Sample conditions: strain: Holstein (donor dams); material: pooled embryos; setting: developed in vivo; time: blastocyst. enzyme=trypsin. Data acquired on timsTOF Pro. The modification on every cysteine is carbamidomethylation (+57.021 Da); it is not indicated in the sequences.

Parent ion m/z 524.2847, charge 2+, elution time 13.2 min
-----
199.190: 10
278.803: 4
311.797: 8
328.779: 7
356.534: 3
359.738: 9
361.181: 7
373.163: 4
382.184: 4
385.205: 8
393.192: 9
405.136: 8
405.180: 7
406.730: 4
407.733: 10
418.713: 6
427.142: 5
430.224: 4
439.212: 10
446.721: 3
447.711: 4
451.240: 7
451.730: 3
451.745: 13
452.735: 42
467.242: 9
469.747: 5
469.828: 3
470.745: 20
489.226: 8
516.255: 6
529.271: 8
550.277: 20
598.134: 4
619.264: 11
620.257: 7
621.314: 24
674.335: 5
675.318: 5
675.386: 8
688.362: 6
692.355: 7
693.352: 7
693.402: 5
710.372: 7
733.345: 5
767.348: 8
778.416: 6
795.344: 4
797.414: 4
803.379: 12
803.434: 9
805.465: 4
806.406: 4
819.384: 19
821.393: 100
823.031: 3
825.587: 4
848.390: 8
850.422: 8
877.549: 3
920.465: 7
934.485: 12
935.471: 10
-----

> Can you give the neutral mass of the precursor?
1046.555 Da, found by subtracting 1.00728 from the m/z and multiplying the difference by 2.

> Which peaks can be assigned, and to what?
  550.277 y5
  621.314 y6
  692.355 y7
  821.393 y8
  934.485 y9
  674.335 y7-H2O
  675.318 y7-NH3
  803.379 y8-H2O
  710.372 b7-NH3
  385.205 LEAA internal

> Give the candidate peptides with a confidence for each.
LLEAATQSSK [confident, 99%]

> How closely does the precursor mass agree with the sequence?
theoretical_mz=524.2877; error=-5.7 ppm.

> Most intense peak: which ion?
The peak at m/z 821.393 comes from y8, that is, the last 8 residues (EAATQSSK), charge 1+.